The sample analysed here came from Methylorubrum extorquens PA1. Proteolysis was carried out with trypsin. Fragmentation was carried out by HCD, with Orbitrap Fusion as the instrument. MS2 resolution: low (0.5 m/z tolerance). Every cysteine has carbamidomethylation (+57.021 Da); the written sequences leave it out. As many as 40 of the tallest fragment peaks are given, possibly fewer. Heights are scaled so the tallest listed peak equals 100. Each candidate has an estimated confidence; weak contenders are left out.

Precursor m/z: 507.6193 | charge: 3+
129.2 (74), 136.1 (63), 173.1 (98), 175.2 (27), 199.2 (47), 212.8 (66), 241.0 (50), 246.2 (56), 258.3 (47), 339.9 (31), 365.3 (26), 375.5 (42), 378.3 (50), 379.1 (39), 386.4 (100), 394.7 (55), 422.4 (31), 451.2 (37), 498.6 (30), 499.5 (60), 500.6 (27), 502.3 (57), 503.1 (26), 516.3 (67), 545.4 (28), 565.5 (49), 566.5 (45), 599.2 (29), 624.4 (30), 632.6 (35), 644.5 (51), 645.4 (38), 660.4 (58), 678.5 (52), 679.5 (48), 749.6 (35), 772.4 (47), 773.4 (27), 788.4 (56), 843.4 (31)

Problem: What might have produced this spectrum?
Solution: TRPPILAQQHGFR
ID confidence: almost certain

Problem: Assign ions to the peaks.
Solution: 516.3 is y4 | 678.5 is b6 | 644.5 is y5 | 565.5 is b5 | 258.3 is b2 | 772.4 is y6 | 375.5 is b7^2 | 632.6 is y11^2 | 749.6 is b7 | 843.4 is y7 | 422.4 is y7^2 | 339.9 is b6^2 | 175.2 is y1 | 773.4 is y6+i